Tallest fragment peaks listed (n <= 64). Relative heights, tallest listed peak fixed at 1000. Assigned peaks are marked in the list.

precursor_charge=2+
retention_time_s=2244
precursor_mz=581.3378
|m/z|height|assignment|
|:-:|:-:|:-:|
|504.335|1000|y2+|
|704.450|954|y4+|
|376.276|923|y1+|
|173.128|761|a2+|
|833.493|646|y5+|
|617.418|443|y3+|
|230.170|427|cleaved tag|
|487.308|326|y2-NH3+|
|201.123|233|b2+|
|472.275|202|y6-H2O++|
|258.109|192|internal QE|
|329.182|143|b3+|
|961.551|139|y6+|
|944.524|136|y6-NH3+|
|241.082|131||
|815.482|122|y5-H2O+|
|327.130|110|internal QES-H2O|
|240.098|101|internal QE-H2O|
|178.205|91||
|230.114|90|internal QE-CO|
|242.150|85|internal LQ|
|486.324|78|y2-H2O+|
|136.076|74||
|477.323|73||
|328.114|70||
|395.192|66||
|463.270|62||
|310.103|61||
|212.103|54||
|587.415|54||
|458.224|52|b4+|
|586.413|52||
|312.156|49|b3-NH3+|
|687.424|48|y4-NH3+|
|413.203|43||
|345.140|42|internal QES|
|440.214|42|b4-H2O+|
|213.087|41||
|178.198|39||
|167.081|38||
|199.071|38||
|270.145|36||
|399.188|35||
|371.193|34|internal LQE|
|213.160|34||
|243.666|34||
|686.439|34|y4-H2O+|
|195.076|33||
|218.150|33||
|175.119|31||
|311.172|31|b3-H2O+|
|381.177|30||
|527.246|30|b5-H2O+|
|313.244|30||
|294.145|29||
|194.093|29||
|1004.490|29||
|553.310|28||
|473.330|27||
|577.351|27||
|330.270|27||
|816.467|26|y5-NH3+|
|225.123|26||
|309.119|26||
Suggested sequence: SLQESLQK[TMT6plex]
Confidence in the match: 99%
Monoisotopic mass: 1160.6604 Da
Mass error: +0.6 ppm
Matched intensity: 83%
Backbone bonds with an ion: 6 of 7
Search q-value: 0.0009
Precursor neutral mass: 1160.661 Da
Stretches of unproven order: S1-L2

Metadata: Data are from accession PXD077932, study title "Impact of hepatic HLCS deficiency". This one is from Mus musculus. Experimental condition: run type: fraction series; material: liver; genotype: Hlcs floxed; time: 24 h fasted; tmt mix: eGFP-injected control and iCre-injected Hlcs liver knockout; fraction: 20. Protein digestion was performed with trypsin. Mass spectrometer Orbitrap Fusion Lumos, fragmentation HCD.